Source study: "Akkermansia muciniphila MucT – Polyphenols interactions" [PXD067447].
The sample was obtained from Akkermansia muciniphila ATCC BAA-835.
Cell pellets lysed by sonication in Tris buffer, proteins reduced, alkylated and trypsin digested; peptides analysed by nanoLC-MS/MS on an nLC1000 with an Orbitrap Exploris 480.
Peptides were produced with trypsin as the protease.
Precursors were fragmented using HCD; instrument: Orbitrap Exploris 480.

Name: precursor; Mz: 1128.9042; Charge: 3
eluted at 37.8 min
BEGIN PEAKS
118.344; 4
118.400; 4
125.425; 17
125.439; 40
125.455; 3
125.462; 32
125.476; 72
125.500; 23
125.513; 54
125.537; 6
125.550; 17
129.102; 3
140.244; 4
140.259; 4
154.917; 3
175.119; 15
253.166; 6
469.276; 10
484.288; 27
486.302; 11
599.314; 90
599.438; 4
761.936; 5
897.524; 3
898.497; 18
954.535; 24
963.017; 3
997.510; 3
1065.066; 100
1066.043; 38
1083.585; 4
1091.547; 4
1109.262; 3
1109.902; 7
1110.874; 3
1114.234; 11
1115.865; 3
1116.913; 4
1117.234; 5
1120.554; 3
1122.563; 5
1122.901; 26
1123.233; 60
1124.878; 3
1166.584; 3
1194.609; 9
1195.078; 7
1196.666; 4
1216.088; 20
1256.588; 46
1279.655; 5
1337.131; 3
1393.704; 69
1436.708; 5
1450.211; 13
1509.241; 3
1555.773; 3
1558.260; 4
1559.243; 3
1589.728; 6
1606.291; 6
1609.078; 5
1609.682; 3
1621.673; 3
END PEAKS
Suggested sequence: LRVDDGGNGIGSDGFEWSGLRLEGPGGTVPLTR (0.99)
Modifications: none
Elemental formula: C146H230N44O49
Bonds covered: 16 of 32
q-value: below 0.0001
Protein's organism: Akkermansia muciniphila
Residues whose order the peaks leave open: L1-R2, V3-D4, G6-N8, G9-I10, G11-S12, G14-F15, W17-S18, G19-R21, P25-V29, P30-T32
Matched peaks: y20²⁺ 1065.066; b5 599.314; y28²⁺ 1393.704; p-NH3³⁺ 1123.233; b13 1256.588; b4 484.288; p-H2O³⁺ 1122.901; y10 954.535; b23²⁺ 1216.088; y17²⁺ 898.497; y1 175.119; b29²⁺ 1450.211; y4 486.302; y4-NH3 469.276; y23²⁺ 1194.609; b2-NH3 253.166; b16 1589.728; y25²⁺ 1279.655; y21²⁺ 1122.563; y15²⁺ 761.936; y12 1196.666; y31²⁺ 1558.260; y11 1083.585; y9 897.524; b10 997.510; y18²⁺ 963.017